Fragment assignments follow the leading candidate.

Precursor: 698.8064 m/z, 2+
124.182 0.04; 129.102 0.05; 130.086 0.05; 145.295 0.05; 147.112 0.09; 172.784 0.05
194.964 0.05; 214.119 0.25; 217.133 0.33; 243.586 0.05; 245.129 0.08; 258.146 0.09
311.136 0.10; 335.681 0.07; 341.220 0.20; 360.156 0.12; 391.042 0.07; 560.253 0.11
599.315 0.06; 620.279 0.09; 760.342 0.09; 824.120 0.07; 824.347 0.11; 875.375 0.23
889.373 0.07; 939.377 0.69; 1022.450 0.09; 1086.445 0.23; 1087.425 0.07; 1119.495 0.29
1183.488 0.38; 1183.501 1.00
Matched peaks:
- y(1), 147.112
- y(7), 824.347
- y(8), 939.377
- y(9), 1086.445
- y(10), 1183.488
- b(2), 214.119
- y(1)-H2O, 129.102
- y(1)-NH3, 130.086
- y(2)-NH3, 258.146
- y(8)-CH4SO, 875.375
- y(9)-CH4SO, 1022.450
- y(10)-CH4SO, 1119.495
- int(PFD), 360.156
Rank 1: VNPFDGM(ox)SEEQK
How sure: secure, 99%
Other contenders: -
Chemical formula: C58H89N15O23S; Monoisotopic mass: 1395.5976 Da; Backbone bonds with an ion: 5 of 11; Residues the ladder does not order: V1-N2, G6-Q11

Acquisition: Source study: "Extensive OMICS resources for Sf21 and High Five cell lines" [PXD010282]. Species in the dataset: Spodoptera frugiperda and Trichoplusia ni. Protein digestion was performed with trypsin. These are deconvoluted peaks, so an ion of higher charge, the precursor included, can appear at its 1+ m/z.